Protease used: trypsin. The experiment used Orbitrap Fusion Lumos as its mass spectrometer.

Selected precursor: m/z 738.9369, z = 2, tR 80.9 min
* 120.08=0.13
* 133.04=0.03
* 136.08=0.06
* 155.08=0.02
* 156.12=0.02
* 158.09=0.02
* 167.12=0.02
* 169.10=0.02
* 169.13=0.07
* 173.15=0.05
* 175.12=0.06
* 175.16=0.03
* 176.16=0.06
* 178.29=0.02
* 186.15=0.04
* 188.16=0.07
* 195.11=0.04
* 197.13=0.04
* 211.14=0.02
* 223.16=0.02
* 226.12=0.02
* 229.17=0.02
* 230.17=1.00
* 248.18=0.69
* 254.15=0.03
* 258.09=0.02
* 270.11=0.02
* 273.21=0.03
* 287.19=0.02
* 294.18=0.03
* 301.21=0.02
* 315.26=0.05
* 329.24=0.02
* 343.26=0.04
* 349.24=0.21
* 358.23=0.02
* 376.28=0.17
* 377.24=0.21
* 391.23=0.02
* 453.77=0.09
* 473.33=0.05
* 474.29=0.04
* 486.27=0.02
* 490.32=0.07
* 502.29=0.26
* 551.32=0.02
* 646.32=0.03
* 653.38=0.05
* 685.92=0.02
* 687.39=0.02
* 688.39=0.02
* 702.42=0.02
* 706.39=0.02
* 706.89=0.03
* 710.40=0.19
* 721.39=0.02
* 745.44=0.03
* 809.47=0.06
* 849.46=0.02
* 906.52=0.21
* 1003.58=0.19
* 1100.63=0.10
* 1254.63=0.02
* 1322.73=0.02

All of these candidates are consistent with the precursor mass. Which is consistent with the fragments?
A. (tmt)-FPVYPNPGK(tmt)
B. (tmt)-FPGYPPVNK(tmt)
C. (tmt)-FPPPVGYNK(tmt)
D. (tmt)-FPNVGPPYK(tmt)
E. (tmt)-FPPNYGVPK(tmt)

Option C. b and y ions with a match: 6 for A, 7 for B, 12 for C, 6 for D and 9 for E.

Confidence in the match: 99%
Ions assigned:
120.08,imm F
136.08,imm Y
230.17,tag ion
254.15,internal PVG
294.18,internal PPV
349.24,a1+
376.28,y1+
377.24,b1+
391.23,internal PPPV
453.77,y6++
474.29,b2+
490.32,y2+
502.29,y7++
653.38,y3+
710.40,y4+
809.47,y5+
906.52,y6+
1003.58,y7+
1100.63,y8+